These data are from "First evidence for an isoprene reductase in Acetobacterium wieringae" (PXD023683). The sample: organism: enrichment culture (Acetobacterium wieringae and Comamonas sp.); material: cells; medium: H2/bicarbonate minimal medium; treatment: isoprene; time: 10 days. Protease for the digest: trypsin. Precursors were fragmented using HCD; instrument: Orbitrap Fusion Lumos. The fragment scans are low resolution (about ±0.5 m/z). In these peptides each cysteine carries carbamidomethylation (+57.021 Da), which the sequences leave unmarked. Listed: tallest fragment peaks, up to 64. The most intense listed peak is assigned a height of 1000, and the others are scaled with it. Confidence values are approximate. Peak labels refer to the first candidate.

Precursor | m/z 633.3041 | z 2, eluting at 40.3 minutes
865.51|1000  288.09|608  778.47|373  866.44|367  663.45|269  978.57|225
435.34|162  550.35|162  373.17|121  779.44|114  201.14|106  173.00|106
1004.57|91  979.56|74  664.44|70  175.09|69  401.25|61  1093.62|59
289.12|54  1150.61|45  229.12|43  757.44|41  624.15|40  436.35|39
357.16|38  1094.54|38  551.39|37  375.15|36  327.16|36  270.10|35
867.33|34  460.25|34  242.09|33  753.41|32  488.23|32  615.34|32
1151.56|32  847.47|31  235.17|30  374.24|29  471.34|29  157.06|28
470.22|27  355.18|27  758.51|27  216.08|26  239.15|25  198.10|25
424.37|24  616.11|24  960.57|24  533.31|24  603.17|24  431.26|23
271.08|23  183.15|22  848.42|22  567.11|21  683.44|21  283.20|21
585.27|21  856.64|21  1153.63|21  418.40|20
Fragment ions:
175.09,y1
435.34,y3
550.35,y4
663.45,y5
778.47,y6
865.51,y7
978.57,y8
1093.62,y9
1150.61,y10
173.00,b2
288.09,b3
401.25,b4
488.23,b5
533.31,y4-17
847.47,y7-18
270.10,b3-18
470.22,b5-18
585.27,b6-18
373.17,a4
460.25,a5
436.35,y3 iso1
551.39,y4 iso1
664.44,y5 iso1
779.44,y6 iso1
866.44,y7 iso1
979.56,y8 iso1
1094.54,y9 iso1
1151.56,y10 iso1
Peptide call: N(deam)GDLSDLDFLR
Certainty: confident, 99%
Calculated monoisotopic mass: 1264.5935 Da
Intensity explained: 78%
Bonds covered: 9 of 10
Stretches of unproven order: F9-L10